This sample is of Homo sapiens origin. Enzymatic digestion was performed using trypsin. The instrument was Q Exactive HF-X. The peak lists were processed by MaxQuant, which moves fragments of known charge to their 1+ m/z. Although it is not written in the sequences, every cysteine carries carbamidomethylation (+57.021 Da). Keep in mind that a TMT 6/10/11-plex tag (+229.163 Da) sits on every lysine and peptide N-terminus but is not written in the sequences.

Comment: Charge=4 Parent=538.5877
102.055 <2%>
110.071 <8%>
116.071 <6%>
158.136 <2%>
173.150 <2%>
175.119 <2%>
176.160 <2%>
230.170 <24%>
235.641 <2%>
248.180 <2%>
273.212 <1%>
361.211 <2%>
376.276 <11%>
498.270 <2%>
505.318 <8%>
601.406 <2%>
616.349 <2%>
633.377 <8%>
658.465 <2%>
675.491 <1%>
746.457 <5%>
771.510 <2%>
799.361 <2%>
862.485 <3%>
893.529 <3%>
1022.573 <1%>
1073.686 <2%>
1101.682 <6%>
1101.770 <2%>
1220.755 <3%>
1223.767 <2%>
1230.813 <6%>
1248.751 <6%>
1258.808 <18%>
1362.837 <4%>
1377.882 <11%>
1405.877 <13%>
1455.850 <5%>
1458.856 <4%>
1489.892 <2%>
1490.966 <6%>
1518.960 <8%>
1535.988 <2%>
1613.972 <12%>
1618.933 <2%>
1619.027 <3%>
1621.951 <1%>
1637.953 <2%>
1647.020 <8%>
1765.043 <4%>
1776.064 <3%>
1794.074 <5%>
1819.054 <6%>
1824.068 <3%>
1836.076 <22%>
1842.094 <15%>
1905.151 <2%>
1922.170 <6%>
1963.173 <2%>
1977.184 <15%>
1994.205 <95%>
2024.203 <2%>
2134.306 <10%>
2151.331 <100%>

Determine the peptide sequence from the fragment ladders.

The neutral mass of the precursor (m/z 538.5877, 4+) is 2150.322 Da.

y ladder from the C-terminus, baseline water + proton = 19.018:
y1 376.276: +357.258 = K(+229.16)
y2 505.318: +129.042 = E
y3 633.377: +128.059 = Q
y4 746.457: +113.080 = L/I
y5 893.529: +147.072 = F
y6 1022.573: +129.044 = E
Delta mass, final y ion to intact peptide (MH+): 1128.76 = a gap, left open

b series from the N-terminal end, starting value H+ (1.007):
b2 658.465: +657.458 = a gap (could be A + K(+229.16), after taking off the terminal +229.16, in either order)
b? 1258.808: +600.343 = a gap, left open
b? 1405.877: +147.069 = F
b? 1518.960: +113.083 = L/I
b? 1647.020: +128.060 = Q
b? 1776.064: +129.044 = E
Beyond the last b ion, up to the whole peptide (MH+, less water): 357.25 = K(+229.16)

Given the precursor mass, the b ion at 658.465 and the y ion at 1022.573 break bonds that are 471.30 apart: a gap (could be K(+229.16) + N, in either order)

From these steps alone: {657.458}{471.30}EFLQEK. L stands for leucine or isoleucine, which have the same mass.

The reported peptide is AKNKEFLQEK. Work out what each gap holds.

657.458 = (tmt)-AK(tmt) (calculated 657.458)
471.30 = NK(tmt) (calculated 471.301)
The whole peptide comes to 2150.323 Da, against 2150.322 measured.

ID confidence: almost certain, 99%
Fragment matches: 2151.331 is precursor | 230.170 is whole tag | 1258.808 is b5 | 1405.877 is b6 | 1377.882 is a6 | 376.276 is y1 | 1647.020 is b8 | 633.377 is y3 | 505.318 is y2 | 1518.960 is b7 | 1230.813 is a5 | 1490.966 is a7 | 746.457 is y4 | 893.529 is y5 | 1776.064 is b9 | 1619.027 is a8 | 616.349 is y3-NH3 | 102.055 is imm. E | 658.465 is b2 | 273.212 is a1 | 1022.573 is y6